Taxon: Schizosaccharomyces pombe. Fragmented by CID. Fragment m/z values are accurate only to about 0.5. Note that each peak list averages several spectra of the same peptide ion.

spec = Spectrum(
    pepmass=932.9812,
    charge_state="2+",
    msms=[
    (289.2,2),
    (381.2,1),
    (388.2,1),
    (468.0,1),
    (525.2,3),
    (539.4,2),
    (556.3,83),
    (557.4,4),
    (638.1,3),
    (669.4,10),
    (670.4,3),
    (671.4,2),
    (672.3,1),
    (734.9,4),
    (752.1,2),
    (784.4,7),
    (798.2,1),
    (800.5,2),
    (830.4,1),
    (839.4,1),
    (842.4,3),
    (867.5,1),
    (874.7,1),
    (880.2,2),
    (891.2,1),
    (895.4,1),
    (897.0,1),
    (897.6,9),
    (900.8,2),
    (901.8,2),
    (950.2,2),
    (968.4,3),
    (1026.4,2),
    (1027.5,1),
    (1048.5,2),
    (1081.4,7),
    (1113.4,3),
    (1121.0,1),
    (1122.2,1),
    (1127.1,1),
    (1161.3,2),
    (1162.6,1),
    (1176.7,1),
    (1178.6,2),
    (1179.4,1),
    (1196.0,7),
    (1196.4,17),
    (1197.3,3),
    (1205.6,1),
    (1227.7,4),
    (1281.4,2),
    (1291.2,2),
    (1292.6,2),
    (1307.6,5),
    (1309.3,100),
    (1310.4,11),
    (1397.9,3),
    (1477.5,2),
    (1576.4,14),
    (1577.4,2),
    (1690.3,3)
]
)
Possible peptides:
  Q[Gln->pyro-Glu]WVAGLNSELDIPAVNR 0.99
Modifications: cyclisation to pyroglutamate on Q1; Monoisotopic mass: 1863.9479 Da; Intensity explained: 77%; Taxon: Schizosaccharomyces pombe
Fragment ions: 1309.3 is b12, 556.3 is y5, 1196.4 is b11, 1310.4 is b12 13C, 669.4 is y6, 897.6 is y8, 1081.4 is b10, 784.4 is y7, 1227.7 is y11, 734.9 is y14(2+), 670.4 is y6 13C, 1197.3 is b11 13C, 1397.9 is y13, 968.4 is b9, 638.1 is b6, 1113.4 is y10, 525.2 is b5, 752.1 is b7, 1477.5 is b14, 289.2 is y2, 1292.6 is b12-NH3, 839.4 is b8, 388.2 is y3